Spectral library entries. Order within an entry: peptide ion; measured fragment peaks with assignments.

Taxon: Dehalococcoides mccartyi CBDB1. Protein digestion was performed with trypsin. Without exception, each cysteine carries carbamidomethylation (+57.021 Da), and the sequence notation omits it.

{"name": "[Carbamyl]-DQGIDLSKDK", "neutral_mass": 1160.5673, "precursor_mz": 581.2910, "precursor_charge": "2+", "peak_mz": [129.066, 131.045, 133.061, 147.113, 159.040, 173.129, 173.457, 175.119, 178.054, 201.124, 210.025, 226.082, 226.119, 244.093, 262.140, 263.071, 277.118, 287.099, 301.114, 316.151, 326.109, 327.094, 344.120, 359.157, 371.077, 390.235, 401.649, 427.163, 438.246, 459.162, 469.191, 477.267, 492.223, 493.269, 493.763, 502.275, 515.705, 518.214, 520.221, 520.274, 527.222, 542.268, 551.278, 556.221, 559.788, 564.269, 572.286, 572.779, 584.219, 590.352, 591.257, 655.255, 669.305, 705.379, 738.293, 770.359, 802.293, 818.464, 820.402, 853.319, 875.485, 884.402, 917.318, 986.517], "abundance": [0.02, 0.02, 0.02, 0.02, 0.02, 0.06, 0.02, 0.02, 0.03, 0.03, 1.00, 0.02, 0.03, 0.05, 0.04, 0.03, 0.03, 0.05, 0.02, 0.03, 0.02, 0.02, 0.09, 0.02, 0.02, 0.02, 0.02, 0.02, 0.02, 0.03, 0.03, 0.06, 0.02, 0.07, 0.16, 0.08, 0.02, 0.02, 0.02, 0.02, 0.02, 0.03, 0.02, 0.07, 0.15, 0.02, 0.02, 0.14, 0.06, 0.06, 0.03, 0.08, 0.03, 0.20, 0.03, 0.02, 0.04, 0.07, 0.02, 0.06, 0.23, 0.03, 0.08, 0.02], "ann": ["", "a1", "", "y1", "b1", "", "", "", "", "", "", "", "", "", "y2", "", "", "b2", "", "internal DLS", "b3-H2O", "b3-NH3", "b3", "", "", "y3", "", "", "y8++", "", "", "y4", "", "y9-H2O++", "y9-NH3++", "y9++", "", "", "", "", "", "", "", "", "", "", "parent-H2O++", "parent-NH3++", "", "y5", "", "", "", "y6", "", "", "", "y7", "", "", "y8", "", "", "y9-NH3"]}
Estimated confidence: 0.85

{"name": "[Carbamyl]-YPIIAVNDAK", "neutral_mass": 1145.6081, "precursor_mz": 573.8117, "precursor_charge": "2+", "peak_mz": [134.025, 135.080, 136.076, 147.113, 158.118, 161.096, 173.457, 173.557, 178.053, 179.082, 183.150, 200.301, 207.077, 210.025, 211.144, 211.401, 218.150, 227.175, 233.128, 235.065, 253.075, 261.124, 304.129, 321.131, 324.228, 334.628, 334.900, 349.086, 351.104, 374.208, 377.031, 395.094, 395.127, 395.151, 395.265, 400.185, 405.831, 407.713, 413.163, 417.215, 447.221, 465.365, 470.777, 471.222, 475.099, 481.271, 487.291, 513.273, 523.214, 546.288, 549.722, 552.310, 591.856, 617.326, 635.635, 640.154, 723.405, 730.411, 822.950, 843.496, 940.548, 949.213, 1010.495, 1052.277], "abundance": [0.05, 0.05, 0.21, 0.07, 0.07, 0.12, 0.08, 0.05, 0.09, 0.15, 0.43, 0.06, 0.05, 0.22, 0.32, 0.05, 0.16, 0.05, 0.06, 0.14, 0.16, 0.07, 0.12, 0.05, 0.11, 0.05, 0.05, 0.24, 0.05, 0.08, 0.10, 0.05, 0.06, 0.19, 0.06, 0.05, 0.05, 0.05, 0.30, 0.08, 0.16, 0.05, 0.91, 0.05, 0.05, 0.05, 0.06, 0.05, 0.05, 0.26, 0.06, 0.27, 0.05, 0.66, 0.05, 0.05, 0.07, 1.00, 0.05, 0.39, 0.34, 0.05, 0.05, 0.06], "ann": ["", "", "imm Y", "y1", "", "", "", "", "", "a1", "internal PI-CO", "", "b1", "", "internal PI", "", "y2", "internal II", "", "", "", "", "b2", "", "internal PII", "", "", "", "", "", "", "", "", "", "internal PIIA", "internal AVND", "", "", "", "b3", "y4", "", "y9++", "", "", "", "", "", "", "y5", "", "", "", "y6", "", "", "", "y7", "", "y8", "y9", "", "", ""]}
Estimated confidence: 0.85

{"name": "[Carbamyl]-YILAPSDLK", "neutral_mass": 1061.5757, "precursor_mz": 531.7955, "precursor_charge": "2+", "peak_mz": [133.086, 136.076, 160.496, 169.086, 173.458, 175.097, 177.112, 178.053, 179.082, 184.169, 198.276, 199.180, 207.077, 210.025, 215.139, 222.967, 231.122, 249.160, 250.142, 250.985, 260.196, 269.861, 277.154, 300.119, 309.206, 314.272, 320.160, 326.326, 375.224, 392.473, 397.155, 413.204, 429.427, 433.244, 434.758, 440.523, 457.015, 460.914, 479.287, 484.240, 494.731, 513.273, 513.344, 515.309, 520.337, 522.279, 559.309, 598.183, 620.661, 630.346, 639.719, 659.372, 677.520, 692.360, 743.431, 760.392, 829.904, 834.986, 856.513, 861.080, 873.483, 1016.445, 1023.760, 1048.684], "abundance": [0.11, 0.20, 0.03, 0.04, 0.05, 0.04, 0.06, 0.04, 0.57, 0.03, 0.03, 0.04, 0.43, 0.08, 0.05, 0.03, 0.03, 0.19, 0.03, 0.03, 0.07, 0.03, 0.07, 0.05, 0.05, 0.03, 0.51, 0.03, 0.04, 0.03, 0.03, 0.06, 0.03, 0.19, 0.03, 0.03, 0.03, 0.04, 0.03, 0.05, 0.03, 0.05, 0.04, 0.03, 0.03, 0.14, 0.68, 0.03, 0.03, 0.72, 0.03, 0.03, 0.04, 0.03, 1.00, 0.04, 0.03, 0.03, 0.21, 0.03, 0.03, 0.03, 0.03, 0.03], "ann": ["", "imm Y", "", "", "", "", "", "", "a1", "", "", "", "b1", "", "", "", "", "", "", "", "y2", "", "", "internal PSD", "", "", "b2", "", "y3", "", "", "internal PSDL", "", "b3", "", "", "", "", "", "", "", "", "", "", "", "", "y5", "", "", "y6", "", "", "", "", "y7", "", "", "", "y8", "", "", "", "", ""]}
Estimated confidence: 0.90